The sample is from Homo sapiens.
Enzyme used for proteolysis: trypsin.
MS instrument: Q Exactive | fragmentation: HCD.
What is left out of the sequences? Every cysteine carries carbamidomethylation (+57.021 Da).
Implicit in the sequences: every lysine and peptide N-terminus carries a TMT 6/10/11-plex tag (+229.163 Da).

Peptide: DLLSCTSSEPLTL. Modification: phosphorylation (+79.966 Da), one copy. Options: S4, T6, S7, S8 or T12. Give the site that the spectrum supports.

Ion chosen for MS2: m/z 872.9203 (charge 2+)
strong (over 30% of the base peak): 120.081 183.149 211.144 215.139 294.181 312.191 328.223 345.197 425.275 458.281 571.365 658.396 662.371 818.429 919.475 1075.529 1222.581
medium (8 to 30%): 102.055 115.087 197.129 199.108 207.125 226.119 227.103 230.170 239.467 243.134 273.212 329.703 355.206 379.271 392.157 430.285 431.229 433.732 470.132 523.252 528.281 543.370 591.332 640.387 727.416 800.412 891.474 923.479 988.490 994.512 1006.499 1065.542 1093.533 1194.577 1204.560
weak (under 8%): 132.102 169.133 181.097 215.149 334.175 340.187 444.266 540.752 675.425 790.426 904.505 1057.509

Site: T12. Peptide: DLLSCTSSEPLT(+79.97)L. T12, not S8, is consistent with y4 at 523.252, b8 at 1093.533 and b9 at 1222.581. Ion evidence (b7 at 1006.499, b8 at 1093.533 and b9 at 1222.581) fits T12, not S7. The ion evidence from b6 at 919.475, b8 at 1093.533 and b9 at 1222.581 matches a modified T12 and not a modification on T6.

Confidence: very strong, 99%
Annotation: 132.102 = y1 | 523.252 = y4 | 345.197 = b1 | 458.281 = b2 | 571.365 = b3 | 658.396 = b4 | 818.429 = b5 | 919.475 = b6 | 1006.499 = b7 | 1093.533 = b8 | 1222.581 = b9 | 215.139 = y2-H3PO4 | 328.223 = y3-H3PO4 | 425.275 = y4-H3PO4 | 640.387 = b4-H2O | 800.412 = b5-H2O | 988.490 = b7-H2O | 1075.529 = b8-H2O | 1204.560 = b9-H2O | 430.285 = a2 | 543.370 = a3 | 891.474 = a6 | 1065.542 = a8 | 183.149 = internal PL-CO | 199.108 = internal EP-CO | 211.144 = internal PL | 227.103 = internal EP | 340.187 = internal EPL | 392.157 = internal PLT(+79.97) | 102.055 = immonium E | 230.170 = cleaved tag